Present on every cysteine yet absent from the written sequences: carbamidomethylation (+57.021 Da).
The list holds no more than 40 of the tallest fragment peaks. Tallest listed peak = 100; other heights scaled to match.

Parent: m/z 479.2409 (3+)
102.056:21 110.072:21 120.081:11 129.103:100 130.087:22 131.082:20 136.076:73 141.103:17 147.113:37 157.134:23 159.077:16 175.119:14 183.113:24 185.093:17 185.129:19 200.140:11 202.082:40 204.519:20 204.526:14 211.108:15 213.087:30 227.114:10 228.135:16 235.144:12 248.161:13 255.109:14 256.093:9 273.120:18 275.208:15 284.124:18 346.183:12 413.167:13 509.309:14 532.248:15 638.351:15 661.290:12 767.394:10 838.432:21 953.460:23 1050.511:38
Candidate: INSAPDAEEAYKK
Est. probability: 99%
PTMs: none | Molecular formula: C62H98N16O23 | Monoisotopic mass: 1434.6991 Da | Bond coverage: 9 of 12 | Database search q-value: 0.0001 | Order not fixed by the main ion series: I1-N2, S3-A4, A10-Y11
Fragment annotation:
* 102.06 = imm E
* 129.10 = y1-H2O
* 130.09 = y1-NH3
* 136.08 = imm Y
* 147.11 = y1
* 200.14 = a2
* 211.11 = b2-NH3
* 228.14 = b2
* 255.11 = internal NSA-H2O
* 273.12 = internal NSA
* 275.21 = y2
* 284.12 = internal APD
* 413.17 = internal PDAE
* 509.31 = y4
* 638.35 = y5
* 767.39 = y6
* 838.43 = y7
* 953.46 = y8
* 1050.51 = y9

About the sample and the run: The peptides result from digestion with trypsin. Data acquired on Q Exactive.